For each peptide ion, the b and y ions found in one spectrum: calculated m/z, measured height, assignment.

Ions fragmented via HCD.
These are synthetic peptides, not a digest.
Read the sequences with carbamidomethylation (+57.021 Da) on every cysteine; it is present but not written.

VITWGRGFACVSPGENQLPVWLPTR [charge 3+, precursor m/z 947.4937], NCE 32
175.119 6 (y1)
213.160 8 (b2)
314.207 4 (b3)
373.219 31 (y3)
434.756 4 (y7²⁺)
486.303 17 (y4)
574.787 1 (b10²⁺)
667.837 1 (b12²⁺)
672.383 18 (y5)
713.409 2 (b6)
753.907 13 (y13²⁺)
770.431 1 (b7)
771.451 6 (y6)
797.423 2 (y14²⁺)
868.504 100 (y7)
917.499 3 (b8)
930.446 3 (b17²⁺)
981.588 16 (y8)
988.536 7 (b9)
1109.647 6 (y9)
1148.567 8 (b10)
1171.097 2 (y21²⁺)
1223.690 8 (y10)
1247.635 12 (b11)
1264.137 1 (y22²⁺)
1314.661 5 (y23²⁺)
1334.667 31 (b12)
1352.732 1 (y11)
1409.754 4 (y12)
1506.806 13 (y13)
1593.838 4 (y14)
1617.784 2 (b15)

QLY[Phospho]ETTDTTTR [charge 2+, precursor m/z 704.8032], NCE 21
175.119 15 (y1)
242.150 24 (b2)
276.167 21 (y2)
377.214 42 (y3)
478.262 45 (y4)
485.180 6 (b3)
584.232 19 (y9²⁺)
593.289 67 (y5)
640.774 9 (y10²⁺)
694.337 88 (y6)
795.384 100 (y7)
924.427 43 (y8)
931.344 6 (b7)
1167.457 55 (y9)

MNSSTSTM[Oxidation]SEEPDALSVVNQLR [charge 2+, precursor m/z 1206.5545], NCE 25
175.119 15 (y1)
246.091 2 (b2)
288.203 6 (y2)
416.262 8 (y3)
521.202 2 (b5)
530.305 35 (y4)
629.373 34 (y5)
709.282 4 (b7)
728.441 13 (y6)
815.473 41 (y7)
856.318 5 (b8)
928.557 16 (y8)
943.350 4 (b9)
946.457 3 (y17²⁺)
996.981 5 (y18²⁺)
999.595 10 (y9)
1040.497 6 (y19²⁺)
1072.392 11 (b10)
1084.013 12 (y20²⁺)
1114.621 3 (y10)
1141.034 4 (y21²⁺)
1201.435 31 (b11)
1211.674 100 (y11)
1340.717 33 (y12)
1413.514 4 (b13)
1469.759 8 (y13)
1484.552 6 (b14)
1556.792 24 (y14)
1597.636 11 (b15)
1703.827 6 (y15)
1783.736 5 (b17)
1804.875 9 (y16)
1882.804 5 (b18)
1891.907 7 (y17)

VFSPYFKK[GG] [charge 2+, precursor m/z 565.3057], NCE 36
247.144 98 (b2)
261.156 54 (y1)
334.176 16 (b3)
350.195 4 (y4²⁺)
389.251 100 (y2)
398.721 51 (y5²⁺)
536.319 97 (y3)
699.382 63 (y4)
796.435 82 (y5)
883.467 50 (y6)
1030.536 9 (y7)

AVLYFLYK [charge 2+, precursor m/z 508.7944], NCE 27
147.113 5 (y1)
171.113 33 (b2)
284.197 6 (b3)
310.176 8 (y2)
423.260 5 (y3)
423.742 8 (y6²⁺)
570.329 18 (y4)
733.392 37 (y5)
846.476 100 (y6)
945.544 3 (y7)

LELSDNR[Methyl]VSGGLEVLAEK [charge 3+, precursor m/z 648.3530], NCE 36
147.113 32 (y1)
243.134 100 (b2)
276.155 28 (y2)
347.193 40 (y3)
356.218 4 (b3)
460.277 31 (y4)
543.283 4 (b10²⁺)
559.345 14 (y5)
571.794 29 (b11²⁺)
628.336 2 (b12²⁺)
688.388 8 (y6)
693.391 42 (y13²⁺)
750.904 12 (y14²⁺)
794.420 53 (y15²⁺)
801.472 2 (y7)
842.437 11 (b7)
850.963 81 (y16²⁺)
858.493 2 (y8)
915.484 34 (y17²⁺)
1002.547 8 (y10)
1101.615 5 (y11)
1142.580 34 (b11)
1483.775 2 (b14)

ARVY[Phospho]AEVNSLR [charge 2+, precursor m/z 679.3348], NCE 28
175.119 68 (y1)
228.146 33 (b2)
288.203 7 (y2)
375.235 23 (y3)
489.278 17 (y4)
492.221 6 (b8²⁺)
565.766 10 (y9²⁺)
588.346 47 (y5)
643.816 28 (y10²⁺)
717.389 7 (y6)
770.323 46 (b6)
788.426 10 (y7)
869.392 27 (b7)
983.435 36 (b8)
1031.456 30 (y8)
1070.467 18 (b9)
1130.524 100 (y9)
1183.551 19 (b10)

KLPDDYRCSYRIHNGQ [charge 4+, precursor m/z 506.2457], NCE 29
147.076 57 (y1)
204.098 8 (y2)
242.186 10 (b2)
318.141 3 (y3)
454.266 2 (b4)
455.200 1 (y4)
485.230 56 (y11³⁺)
485.566 51 (b11³⁺)
487.744 2 (y8²⁺)
523.572 5 (y12³⁺)
568.264 2 (b9²⁺)
568.947 5 (b13³⁺)
569.293 27 (b5)
594.266 100 (y14³⁺)
606.962 3 (b14³⁺)
625.969 14 (b15³⁺)
631.960 27 (y15³⁺)
727.341 5 (y11²⁺)
842.368 4 (y13²⁺)
890.895 6 (y14²⁺)

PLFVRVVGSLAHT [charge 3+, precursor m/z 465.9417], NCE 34
120.066 8 (y1)
211.144 51 (b2)
257.124 100 (y2)
307.195 16 (b5²⁺)
328.162 15 (y3)
356.729 8 (b6²⁺)
358.213 7 (b3)
406.263 4 (b7²⁺)
434.774 4 (b8²⁺)
441.246 3 (y4)
457.281 3 (b4)
470.272 4 (y9²⁺)
478.290 14 (b9²⁺)
519.806 18 (y10²⁺)
528.278 2 (y5)
534.832 3 (b10²⁺)
570.350 2 (b11²⁺)
585.299 10 (y6)
593.341 61 (y11²⁺)
613.382 4 (b5)
649.883 39 (y12²⁺)
684.367 2 (y7)
712.450 4 (b6)
811.519 2 (b7)
868.540 3 (b8)
939.537 1 (y9)
955.572 18 (b9)
1038.605 1 (y10)
1068.656 8 (b10)
1139.693 1 (b11)

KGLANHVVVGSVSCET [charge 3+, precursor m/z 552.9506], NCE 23
120.066 70 (y1)
249.108 20 (y2)
311.177 10 (b6²⁺)
360.711 39 (b7²⁺)
409.139 14 (y3)
410.245 44 (b8²⁺)
459.780 30 (b9²⁺)
488.290 16 (b10²⁺)
496.171 7 (y4)
531.806 57 (b11²⁺)
581.341 47 (b12²⁺)
621.347 15 (b6)
624.857 97 (b13²⁺)
704.872 51 (b14²⁺)
720.415 11 (b7)
769.393 100 (b15²⁺)
819.484 13 (b8)
918.552 10 (b9)
1062.605 4 (b11)
1161.674 4 (b12)

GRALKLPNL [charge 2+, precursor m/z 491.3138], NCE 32
132.102 3 (y1)
214.130 5 (b2)
246.145 18 (y2)
285.167 3 (b3)
320.219 10 (b6²⁺)
343.198 75 (y3)
368.745 18 (b7²⁺)
398.251 11 (b4)
425.767 16 (b8²⁺)
456.282 6 (y4)
526.346 54 (b5)
584.377 1 (y5)
639.430 100 (b6)
768.498 1 (y7)
850.526 3 (b8)

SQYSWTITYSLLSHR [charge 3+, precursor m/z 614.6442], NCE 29
175.119 11 (y1)
216.098 100 (b2)
312.178 7 (y2)
313.193 2 (y5²⁺)
379.161 12 (b3)
399.210 35 (y3)
488.764 7 (y8²⁺)
512.294 24 (y4)
545.306 11 (y9²⁺)
595.830 19 (y10²⁺)
625.378 20 (y5)
688.870 33 (y11²⁺)
712.410 41 (y6)
732.386 41 (y12²⁺)
813.917 97 (y13²⁺)
875.473 43 (y7)
976.521 80 (y8)
1089.605 23 (y9)
1190.653 23 (y10)